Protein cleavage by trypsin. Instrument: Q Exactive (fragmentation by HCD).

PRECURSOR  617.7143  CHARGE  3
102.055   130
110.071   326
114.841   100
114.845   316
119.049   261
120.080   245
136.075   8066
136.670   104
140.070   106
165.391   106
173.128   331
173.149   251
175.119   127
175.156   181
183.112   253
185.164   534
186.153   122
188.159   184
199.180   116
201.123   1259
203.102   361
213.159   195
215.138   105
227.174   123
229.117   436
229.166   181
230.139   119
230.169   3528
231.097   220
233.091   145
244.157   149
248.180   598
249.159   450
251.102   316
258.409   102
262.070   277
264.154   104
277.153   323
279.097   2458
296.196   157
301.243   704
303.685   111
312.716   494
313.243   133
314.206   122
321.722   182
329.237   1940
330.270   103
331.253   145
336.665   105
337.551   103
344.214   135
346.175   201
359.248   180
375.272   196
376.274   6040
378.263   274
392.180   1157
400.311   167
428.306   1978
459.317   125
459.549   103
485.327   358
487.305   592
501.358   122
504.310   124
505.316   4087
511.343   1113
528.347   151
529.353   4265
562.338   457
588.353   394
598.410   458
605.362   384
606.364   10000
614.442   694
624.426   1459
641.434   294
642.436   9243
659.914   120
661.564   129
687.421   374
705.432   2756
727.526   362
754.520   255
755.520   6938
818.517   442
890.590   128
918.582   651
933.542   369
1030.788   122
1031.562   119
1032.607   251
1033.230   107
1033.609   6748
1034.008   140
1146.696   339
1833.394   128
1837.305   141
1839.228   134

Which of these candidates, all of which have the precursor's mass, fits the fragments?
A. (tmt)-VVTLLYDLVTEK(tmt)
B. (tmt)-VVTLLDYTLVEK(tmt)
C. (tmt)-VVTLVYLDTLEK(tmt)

Choose A, (tmt)-VVTLLYDLVTEK(tmt).

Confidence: 99%
Assigned peaks: 606.364 = y3, 642.436 = b4, 136.075 = imm(Y), 755.520 = b5, 1033.609 = b7, 376.274 = y1, 529.353 = b3, 505.316 = y2, 230.169 = intact tag, 705.432 = y4, 279.097 = int. YD, 428.306 = b2, 329.237 = b1, 624.426 = b4-H2O, 201.123 = int. VT, 392.180 = int. LYD, 511.343 = b3-H2O, 301.243 = a1, 614.442 = a4, 918.582 = b6, 487.305 = y2-H2O, 185.164 = int. LV-CO, 249.159 = int. LY-CO, 818.517 = y5, 229.117 = int. DL, 588.353 = y3-H2O, 687.421 = y4-H2O, 933.542 = y6, 727.526 = a5, 203.102 = int. TE-CO, 1146.696 = b8, 173.128 = int. VT-CO, 277.153 = int. LY, 251.102 = int. YD-CO, 183.112 = int. VT-H2O, 231.097 = int. TE, 213.159 = int. LV, 359.248 = y1-NH3, 400.311 = a2, 296.196 = int. VTL-H2O, 244.157 = y2-H2O^2+, 344.214 = y4-H2O^2+, 102.055 = imm(E), 890.590 = a6, 227.174 = int. LL, 501.358 = a3, 314.206 = int. VTL, 199.180 = int. LL-CO, 303.685 = y3^2+, 215.138 = int. TL